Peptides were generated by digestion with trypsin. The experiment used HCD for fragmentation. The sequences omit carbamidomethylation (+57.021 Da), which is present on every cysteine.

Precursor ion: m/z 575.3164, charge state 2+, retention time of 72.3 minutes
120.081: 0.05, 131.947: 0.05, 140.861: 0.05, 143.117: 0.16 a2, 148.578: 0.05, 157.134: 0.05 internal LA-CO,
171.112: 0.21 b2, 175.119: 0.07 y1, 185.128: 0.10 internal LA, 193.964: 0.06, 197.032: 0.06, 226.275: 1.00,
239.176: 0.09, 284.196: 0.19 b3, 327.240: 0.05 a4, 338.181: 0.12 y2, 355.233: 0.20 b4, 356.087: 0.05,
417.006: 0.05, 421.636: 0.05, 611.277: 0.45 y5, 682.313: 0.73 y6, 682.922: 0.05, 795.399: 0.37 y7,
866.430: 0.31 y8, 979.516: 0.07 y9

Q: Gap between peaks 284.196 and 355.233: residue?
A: That is a gap of 71.037, so it matches alanine (A) (residue mass 71.037).

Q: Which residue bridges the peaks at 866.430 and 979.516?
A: Gap 113.086: leucine or isoleucine (L/I), residue mass 113.084.

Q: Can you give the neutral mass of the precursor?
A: 1148.618 Da = 2 × (m/z − 1.00728).

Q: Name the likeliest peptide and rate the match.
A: GILAIAGSEYR - 99%

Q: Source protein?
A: CobW C-terminal domain-containing protein (CHLRE_16g692901v5, A0A2K3CSE2, Chlamydomonas reinhardtii), residues 448 to 458.